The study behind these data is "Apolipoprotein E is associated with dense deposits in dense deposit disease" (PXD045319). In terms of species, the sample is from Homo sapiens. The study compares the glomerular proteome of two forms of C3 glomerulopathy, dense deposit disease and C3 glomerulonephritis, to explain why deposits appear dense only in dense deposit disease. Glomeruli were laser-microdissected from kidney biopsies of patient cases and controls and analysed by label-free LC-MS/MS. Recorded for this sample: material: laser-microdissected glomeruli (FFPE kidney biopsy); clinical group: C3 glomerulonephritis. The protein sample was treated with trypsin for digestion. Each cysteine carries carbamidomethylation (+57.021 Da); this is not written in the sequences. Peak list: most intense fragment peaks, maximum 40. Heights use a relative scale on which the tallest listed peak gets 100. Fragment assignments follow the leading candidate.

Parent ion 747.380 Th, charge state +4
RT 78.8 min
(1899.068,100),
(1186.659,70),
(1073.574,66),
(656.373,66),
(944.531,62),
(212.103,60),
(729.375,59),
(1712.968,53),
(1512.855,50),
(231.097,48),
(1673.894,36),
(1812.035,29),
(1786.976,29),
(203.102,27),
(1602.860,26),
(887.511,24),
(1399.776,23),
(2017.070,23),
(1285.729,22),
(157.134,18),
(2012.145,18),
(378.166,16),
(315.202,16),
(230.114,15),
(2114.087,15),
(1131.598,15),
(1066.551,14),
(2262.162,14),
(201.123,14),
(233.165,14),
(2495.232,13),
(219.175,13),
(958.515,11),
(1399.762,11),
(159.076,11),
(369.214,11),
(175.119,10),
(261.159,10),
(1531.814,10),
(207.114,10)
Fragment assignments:
175.12,y1
203.10,a2
231.10,b2
378.17,b3
656.37,y6
958.52,y17++
1531.81,y13
1602.86,y14
1673.89,y15
1786.98,y16
2017.07,y18
2114.09,y19-NH3
2262.16,y20
Peptide candidates: {"TEFLSFMNTELAAFTK[Methyl]NQKDPGVLDR": "long shot", "TEFLSFMNTELAAFTKNQK[Methyl]DPGVLDR": "long shot"}
Observed mass: 2985.491 Da